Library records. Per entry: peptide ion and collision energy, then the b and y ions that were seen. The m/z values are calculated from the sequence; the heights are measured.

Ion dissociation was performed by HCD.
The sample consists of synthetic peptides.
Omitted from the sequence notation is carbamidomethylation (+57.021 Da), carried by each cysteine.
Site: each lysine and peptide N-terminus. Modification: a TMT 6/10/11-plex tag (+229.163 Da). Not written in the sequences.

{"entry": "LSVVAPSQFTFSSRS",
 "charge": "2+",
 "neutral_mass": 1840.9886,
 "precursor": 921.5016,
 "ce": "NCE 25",
 "peak_list": [[262.151,2,"y2"],[343.254,62,"b1"],[349.183,3,"y3"],[430.286,23,"b2"],[436.215,4,"y4"],[529.355,55,"b3"],[583.283,3,"y5"],[628.423,72,"b4"],[684.331,4,"y6"],[699.460,100,"b5"],[831.400,5,"y7"],[868.980,36,"b14 2+"],[1011.604,4,"b8"],[1046.490,3,"y9"],[1143.543,52,"y10"],[1158.672,3,"b9"],[1214.580,39,"y11"],[1259.720,4,"b10"],[1313.648,24,"y12"],[1406.788,4,"b11"],[1412.717,5,"y13"],[1499.749,15,"y14"]]}

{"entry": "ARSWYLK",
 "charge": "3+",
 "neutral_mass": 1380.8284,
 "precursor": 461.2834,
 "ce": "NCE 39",
 "peak_list": [[229.158,28,"b2 2+"],[245.184,1,"y2 2+"],[272.674,11,"b3 2+"],[301.207,8,"b1"],[365.714,5,"b4 2+"],[376.276,100,"y1"],[447.245,17,"b5 2+"],[457.308,3,"b2"],[489.360,97,"y2"],[503.787,8,"b6 2+"],[541.321,4,"y6 2+"],[544.340,5,"b3"],[652.423,36,"y3"],[730.420,2,"b4"],[838.502,7,"y4"],[893.483,7,"b5"],[925.534,6,"y5"],[1006.567,3,"b6"]]}

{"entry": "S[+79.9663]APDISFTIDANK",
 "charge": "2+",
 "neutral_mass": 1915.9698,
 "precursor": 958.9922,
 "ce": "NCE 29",
 "peak_list": [[376.276,33,"y1"],[397.169,64,"b1"],[468.206,25,"b2"],[490.319,21,"y2"],[561.356,100,"y3"],[565.258,1,"b3"],[676.383,34,"y4"],[680.285,39,"b4"],[725.393,4,"y11 2+"],[789.467,15,"y5"],[793.369,20,"b5"],[890.514,23,"y6"],[1027.470,3,"b7"],[1037.583,16,"y7"],[1124.615,31,"y8"],[1237.699,32,"y9"],[1352.726,3,"y10"],[1356.629,13,"b10"],[1427.666,1,"b11"],[1449.779,44,"y11"],[1520.816,18,"y12"],[1541.709,3,"b12"]]}

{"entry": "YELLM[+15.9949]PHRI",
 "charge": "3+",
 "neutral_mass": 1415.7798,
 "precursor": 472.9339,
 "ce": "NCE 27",
 "peak_list": [[261.661,20,"y4 2+"],[288.203,4,"y2"],[335.179,9,"y5 2+"],[391.721,3,"y6 2+"],[393.234,2,"b1"],[425.262,6,"y3"],[522.315,100,"y4"],[635.360,58,"b3"],[669.350,16,"y5"],[748.444,48,"b4"],[782.434,1,"y6"],[895.480,5,"b5"]]}

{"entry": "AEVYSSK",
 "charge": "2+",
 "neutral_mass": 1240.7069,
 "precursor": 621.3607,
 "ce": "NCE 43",
 "peak_list": [[376.276,71,"y1"],[463.308,65,"y2"],[550.340,100,"y3"],[692.382,65,"b4"],[779.414,50,"b5"],[866.446,14,"b6"]]}

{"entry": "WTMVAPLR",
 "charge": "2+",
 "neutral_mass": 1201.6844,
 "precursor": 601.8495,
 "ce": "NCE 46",
 "peak_list": [[175.119,100,"y1"],[288.203,6,"y2"],[385.256,22,"y3"],[416.250,31,"b1"],[456.293,15,"y4"],[517.297,59,"b2"],[555.361,7,"y5"],[648.338,89,"b3"],[686.402,13,"y6"],[747.406,49,"b4"],[787.449,18,"y7"],[818.443,21,"b5"]]}

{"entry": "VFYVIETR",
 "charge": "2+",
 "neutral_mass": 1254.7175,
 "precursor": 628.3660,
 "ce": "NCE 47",
 "peak_list": [[175.119,75,"y1"],[276.167,100,"y2"],[329.239,65,"b1"],[405.209,6,"y3"],[464.250,4,"y7 2+"],[476.307,83,"b2"],[518.293,5,"y4"],[617.362,7,"y5"],[639.370,89,"b3"],[738.439,36,"b4"],[780.425,6,"y6"],[851.523,3,"b5"],[927.493,9,"y7"],[980.565,1,"b6"],[1081.613,2,"b7"]]}

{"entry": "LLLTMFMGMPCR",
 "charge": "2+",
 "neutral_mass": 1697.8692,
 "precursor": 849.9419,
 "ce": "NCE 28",
 "peak_list": [[175.119,21,"y1"],[343.254,100,"b1"],[432.202,34,"y3"],[456.338,89,"b2"],[563.243,5,"y4"],[569.422,80,"b3"],[620.264,17,"y5"],[670.470,34,"b4"],[751.305,20,"y6"],[801.511,25,"b5"],[898.373,28,"y7"],[948.579,30,"b6"],[1029.414,34,"y8"],[1079.620,21,"b7"],[1130.461,81,"y9"],[1136.641,42,"b8"],[1243.545,76,"y10"],[1267.681,44,"b9"],[1356.630,98,"y11"],[1524.765,8,"b11"]]}

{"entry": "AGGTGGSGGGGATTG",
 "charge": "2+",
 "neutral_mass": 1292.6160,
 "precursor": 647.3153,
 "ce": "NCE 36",
 "peak_list": [[177.087,45,"y2"],[278.135,12,"y3"],[301.207,15,"b1"],[415.250,19,"b3"],[516.298,26,"b4"],[573.319,21,"b5"],[630.341,40,"b6"],[717.373,36,"b7"],[774.394,27,"b8"],[831.416,36,"b9"],[888.437,40,"b10"],[945.459,100,"b11"],[1016.496,61,"b12"]]}

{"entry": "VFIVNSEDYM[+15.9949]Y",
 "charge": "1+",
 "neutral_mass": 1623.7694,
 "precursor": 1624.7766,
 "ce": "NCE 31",
 "peak_list": [[329.117,2,"y2"],[329.239,32,"b1"],[476.307,74,"b2"],[492.180,2,"y3"],[589.391,100,"b3"],[688.460,75,"b4"],[802.502,49,"b5"],[889.534,25,"b6"],[1018.577,26,"b7"],[1133.604,93,"b8"],[1296.667,36,"b9"],[1443.703,5,"b10"]]}

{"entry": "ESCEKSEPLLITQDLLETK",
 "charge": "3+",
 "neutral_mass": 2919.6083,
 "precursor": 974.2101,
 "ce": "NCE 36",
 "peak_list": [[359.213,10,"b1"],[376.276,32,"y1"],[446.245,3,"b2"],[477.323,51,"y2"],[546.792,8,"b5 2+"],[590.308,12,"b6 2+"],[606.275,2,"b3"],[606.366,51,"y3"],[654.829,74,"b7 2+"],[703.355,33,"b8 2+"],[719.450,44,"y4"],[735.318,7,"b4"],[759.897,99,"b9 2+"],[816.439,100,"b10 2+"],[832.534,35,"y5"],[872.981,44,"b11 2+"],[923.505,11,"b12 2+"],[947.561,30,"y6"],[987.535,4,"b13 2+"],[1045.048,39,"b14 2+"],[1075.620,20,"y7"],[1092.576,5,"b5"],[1101.590,9,"b15 2+"],[1158.177,4,"y16 2+"],[1176.667,49,"y8"],[1179.608,5,"b6"],[1222.653,3,"b17 2+"],[1273.177,2,"b18 2+"],[1289.751,22,"y9"],[1308.651,21,"b7"],[1402.835,8,"y10"],[1518.787,5,"b9"],[1612.972,8,"y12"],[1631.871,6,"b10"],[1744.956,3,"b11"],[1829.047,1,"y14"]]}

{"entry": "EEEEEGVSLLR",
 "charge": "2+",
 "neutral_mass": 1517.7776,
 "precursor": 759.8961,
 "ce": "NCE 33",
 "peak_list": [[175.119,100,"y1"],[288.203,8,"y2"],[359.213,38,"b1"],[401.287,6,"y3"],[488.255,26,"b2"],[488.319,7,"y4"],[587.388,4,"y5"],[617.298,23,"b3"],[644.409,39,"y6"],[746.341,29,"b4"],[773.452,21,"y7"],[875.383,25,"b5"],[902.494,14,"y8"],[932.405,29,"b6"],[1118.505,21,"b8"],[1160.579,12,"y10"],[1231.589,8,"b9"],[1344.673,11,"b10"]]}